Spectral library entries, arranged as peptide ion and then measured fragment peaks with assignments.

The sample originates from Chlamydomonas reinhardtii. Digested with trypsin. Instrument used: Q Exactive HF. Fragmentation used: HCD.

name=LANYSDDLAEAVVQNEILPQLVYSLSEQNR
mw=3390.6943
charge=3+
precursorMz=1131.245
n	m/e	height	ion
1	240.099	5
2	242.150	5	internal QL
3	243.110	13	internal QN
4	244.093	18	internal NE
5	250.119	8	internal NY-CO
6	258.110	6
7	272.130	5	y2-NH3
8	278.115	5	internal NY
9	284.198	5
10	289.161	7	y2
11	294.181	12
12	299.172	16	b3
13	300.155	7	internal DLA
14	308.198	6
15	314.174	6	internal LAE
16	339.203	42	internal LPQ
17	342.211	8
18	354.141	6	internal QNE-H2O
19	355.123	7
20	357.177	8	internal NEI
21	372.150	14	internal QNE
22	400.194	6	y3-NH3
23	410.279	6
24	417.219	17	y3
25	438.272	14	internal PQLV
26	445.241	13
27	468.225	8
28	471.214	8
29	502.268	11
30	546.266	6	y4
31	559.283	7
32	620.377	5
33	633.294	17	y5
34	652.351	6
35	672.371	10
36	746.385	10	y6
37	762.304	6	b7-NH3
38	779.326	8	b7
39	833.416	21	y7
40	892.414	6	b8
41	946.045	13
42	946.564	17
43	996.470	38	y8
44	1087.602	6
45	1092.504	6	b10
46	1095.544	24	y9
47	1097.668	6
48	1113.594	28
49	1163.532	7	b11
50	1168.712	7
51	1208.635	17	y10
52	1209.621	9
53	1230.658	6
54	1239.748	6
55	1310.794	8
56	1311.774	7
57	1336.690	7	y11
58	1415.737	6	y12-H2O
59	1416.724	10	y12-NH3
60	1433.741	100	y12
61	1546.824	23	y13
62	1583.900	6
63	1659.905	7	y14
64	1891.061	8
Conf.: 99%